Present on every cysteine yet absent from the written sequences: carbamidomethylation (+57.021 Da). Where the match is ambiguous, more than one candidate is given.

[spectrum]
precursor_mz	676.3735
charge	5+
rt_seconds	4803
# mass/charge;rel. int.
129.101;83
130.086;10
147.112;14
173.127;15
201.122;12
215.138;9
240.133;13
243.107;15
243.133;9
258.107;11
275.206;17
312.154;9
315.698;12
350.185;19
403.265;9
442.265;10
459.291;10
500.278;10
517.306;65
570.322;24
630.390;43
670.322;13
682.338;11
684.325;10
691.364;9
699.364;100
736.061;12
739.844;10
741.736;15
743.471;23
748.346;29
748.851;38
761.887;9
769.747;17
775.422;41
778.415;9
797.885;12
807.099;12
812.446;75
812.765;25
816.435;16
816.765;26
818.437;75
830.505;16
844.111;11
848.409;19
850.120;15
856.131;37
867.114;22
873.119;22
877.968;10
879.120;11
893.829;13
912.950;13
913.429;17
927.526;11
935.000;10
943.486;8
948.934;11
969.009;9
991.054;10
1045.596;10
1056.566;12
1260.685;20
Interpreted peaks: y1 = 147.112, y2 = 275.206, y3 = 403.265, y4 = 517.306, y5 = 630.390, y5^2 = 315.698, y6 = 743.471, y7 = 830.505, y9 = 1045.596, y11 = 1260.685, y19^3 = 741.736, y20^3 = 775.422, y21^3 = 818.437, y22^3 = 856.131, y23^3 = 893.829, b4 = 442.265, b5 = 570.322, b6 = 699.364, b6^2 = 350.185, b7 = 812.446, b15^2 = 877.968, b17^2 = 991.054, b20^3 = 778.415, b21^3 = 816.435, b22^3 = 850.120, b23^3 = 879.120, y1-18 = 129.101, y1-17 = 130.086, y4-17 = 500.278, b6-17 = 682.338, int SL-28 = 173.127, int SL = 201.122, int EL-28 = 215.138, int QN = 243.107, int EL = 243.133, int EQ = 258.107, b21^3+i = 816.765
Candidates, best first:
#1 KLAEQELIETSERVQLLHSQNTSLINQKK (99%)
Modifications: none | Monoisotopic mass: 3376.8314 Da | Matched intensity: 70%

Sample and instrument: Taxonomy: Homo sapiens. Protease for the digest: trypsin. Note that fragmentation was by HCD.